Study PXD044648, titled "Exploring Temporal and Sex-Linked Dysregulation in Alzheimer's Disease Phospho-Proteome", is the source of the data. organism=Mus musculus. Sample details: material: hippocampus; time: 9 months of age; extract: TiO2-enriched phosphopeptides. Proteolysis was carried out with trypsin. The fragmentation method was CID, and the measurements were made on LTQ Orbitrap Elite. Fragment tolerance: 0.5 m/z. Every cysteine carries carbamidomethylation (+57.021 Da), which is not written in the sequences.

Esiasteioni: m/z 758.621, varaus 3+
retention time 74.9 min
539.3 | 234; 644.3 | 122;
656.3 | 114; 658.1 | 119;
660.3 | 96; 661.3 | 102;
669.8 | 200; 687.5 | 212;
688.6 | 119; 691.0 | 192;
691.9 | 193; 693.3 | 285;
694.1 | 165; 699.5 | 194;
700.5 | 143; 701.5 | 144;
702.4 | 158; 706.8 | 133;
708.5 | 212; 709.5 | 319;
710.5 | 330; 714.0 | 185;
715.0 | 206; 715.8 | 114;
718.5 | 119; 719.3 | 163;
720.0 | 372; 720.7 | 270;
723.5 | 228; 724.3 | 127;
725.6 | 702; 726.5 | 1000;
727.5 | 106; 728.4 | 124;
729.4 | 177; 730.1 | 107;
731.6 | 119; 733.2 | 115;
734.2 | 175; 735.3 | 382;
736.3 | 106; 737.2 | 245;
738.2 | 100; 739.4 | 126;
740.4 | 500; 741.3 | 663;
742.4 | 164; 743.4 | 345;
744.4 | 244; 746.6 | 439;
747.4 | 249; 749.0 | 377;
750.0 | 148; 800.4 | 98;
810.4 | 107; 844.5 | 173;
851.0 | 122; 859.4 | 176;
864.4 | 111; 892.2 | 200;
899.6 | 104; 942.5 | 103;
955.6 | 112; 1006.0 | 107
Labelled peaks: 892.2 y9, 743.4 b6, 691.9 b11^2+, 864.4 b14^2+, 740.4 b12-H2O^2+
Possible sequences:
1) DNLTLWTS(ph)DQQDDDGGEGNN (about even, 55%)
2) DNLTLWT(ph)SDQQDDDGGEGNN (less likely, 5%)
Observed mass: 2272.841 Da